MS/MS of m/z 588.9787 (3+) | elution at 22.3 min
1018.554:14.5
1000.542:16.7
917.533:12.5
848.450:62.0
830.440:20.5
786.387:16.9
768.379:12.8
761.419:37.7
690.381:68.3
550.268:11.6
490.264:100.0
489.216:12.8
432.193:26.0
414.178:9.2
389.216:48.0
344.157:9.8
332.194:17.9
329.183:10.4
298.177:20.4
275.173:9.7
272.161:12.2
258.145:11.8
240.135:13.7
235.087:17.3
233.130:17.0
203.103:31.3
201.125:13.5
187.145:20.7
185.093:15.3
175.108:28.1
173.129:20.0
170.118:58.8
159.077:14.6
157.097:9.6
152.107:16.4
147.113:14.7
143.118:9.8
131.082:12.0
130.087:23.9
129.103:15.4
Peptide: TTIC(cam)GK(hib)GLSATVTGGQK (90%)
PTMs: carbamidomethylation on C4 and hydroxyisobutyrylation on K6; Elemental formula: C73H129N21O27S; Monoisotopic mass: 1763.9087 Da; Backbone bonds with an ion: 10 of 16; Protein: Myelin proteolipid protein (Plp1, P60202); Position in protein: 106-122; Organism: Mus musculus; Observed mass: 1763.914 Da; Residues the ladder does not order: I3-K6, G7-L8, T11-V12
Peak annotations: y1-H2O at 129.103 | y1-NH3 at 130.087 | internal SA-CO at 131.082 | y1 at 147.113 | internal SA at 159.077 | internal LS-CO at 173.129 | a2 at 175.108 | b2-H2O at 185.093 | internal LS at 201.125 | b2 at 203.103 | y2-NH3 at 258.145 | internal GK(hib) at 272.161 | y2 at 275.173 | b3-H2O at 298.177 | internal GK(hib)G at 329.183 | y3 at 332.194 | internal TGGQ at 344.157 | y4 at 389.216 | internal C(cam)GK(hib) at 432.193 | internal C(cam)GK(hib)G at 489.216 | y5 at 490.264 | y7 at 690.381 | y8 at 761.419 | b7-H2O at 786.387 | y9-H2O at 830.440 | y9 at 848.450 | y11-H2O at 1000.542 | y11 at 1018.554

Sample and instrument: Sample source (organism): Mus musculus. The proteins were cleaved with trypsin. MS instrument: Q Exactive Plus | fragmentation: HCD.